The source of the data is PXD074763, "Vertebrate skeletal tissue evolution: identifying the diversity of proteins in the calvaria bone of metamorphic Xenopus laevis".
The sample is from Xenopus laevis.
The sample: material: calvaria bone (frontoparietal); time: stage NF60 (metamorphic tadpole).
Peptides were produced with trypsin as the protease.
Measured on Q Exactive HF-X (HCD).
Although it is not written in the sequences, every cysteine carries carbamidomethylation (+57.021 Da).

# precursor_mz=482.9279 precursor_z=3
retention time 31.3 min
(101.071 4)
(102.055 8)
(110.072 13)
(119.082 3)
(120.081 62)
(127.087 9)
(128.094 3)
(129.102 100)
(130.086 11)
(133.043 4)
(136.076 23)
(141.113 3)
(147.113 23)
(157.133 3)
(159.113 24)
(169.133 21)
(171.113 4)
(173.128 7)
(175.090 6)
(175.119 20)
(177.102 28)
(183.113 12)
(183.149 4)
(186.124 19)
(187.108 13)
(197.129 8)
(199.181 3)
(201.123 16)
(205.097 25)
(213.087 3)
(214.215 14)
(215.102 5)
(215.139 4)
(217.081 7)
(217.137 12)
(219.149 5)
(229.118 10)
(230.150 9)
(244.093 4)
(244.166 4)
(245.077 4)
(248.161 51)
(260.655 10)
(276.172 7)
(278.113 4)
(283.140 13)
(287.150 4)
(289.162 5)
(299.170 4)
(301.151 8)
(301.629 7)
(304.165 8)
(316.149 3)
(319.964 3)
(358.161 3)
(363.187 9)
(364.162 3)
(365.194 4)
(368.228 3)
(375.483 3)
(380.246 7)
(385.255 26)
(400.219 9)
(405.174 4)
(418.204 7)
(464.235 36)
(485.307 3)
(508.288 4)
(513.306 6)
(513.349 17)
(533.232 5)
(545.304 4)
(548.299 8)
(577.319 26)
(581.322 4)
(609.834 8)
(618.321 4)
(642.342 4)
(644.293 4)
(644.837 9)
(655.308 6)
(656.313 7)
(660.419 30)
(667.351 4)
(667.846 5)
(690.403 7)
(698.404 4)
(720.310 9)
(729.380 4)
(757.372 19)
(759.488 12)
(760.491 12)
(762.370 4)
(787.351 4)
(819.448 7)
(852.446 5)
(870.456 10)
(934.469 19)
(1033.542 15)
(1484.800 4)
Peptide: LDGKVDELLTDTK
Chance of being right: 99%
Other possibilities: nothing close
Modifications: none; Calculated monoisotopic mass: 1445.7613 Da; Mass error: +0.4 ppm; Protein: Uncharacterized protein LOC108704227 (LOC108704227, A0A8J0U4U7); Location: 157-169; Neutral mass: 1445.762 Da; Order taken from the database: none
Fragment annotation: immonium E (102.055) | y(1)-H2O (129.102) | y(1)-NH3 (130.086) | y(1) (147.113) | a(2) (201.123) | b(2) (229.118) | y(2)-H2O (230.150) | y(2) (248.161) | y(5)++ (289.162) | internal DGK (301.151) | internal DEL (358.161) | y(3) (363.187) | internal DGKV (400.219) | y(4) (464.235) | a(5) (485.307) | b(5) (513.306) | y(5) (577.319) | y(10)++ (581.322) | y(11)++ (609.834) | y(12)++ (667.351) | y(6) (690.403) | a(7) (729.380) | b(7) (757.372) | y(7) (819.448) | b(8)-H2O (852.446) | b(8) (870.456) | y(8) (934.469) | y(9) (1033.542)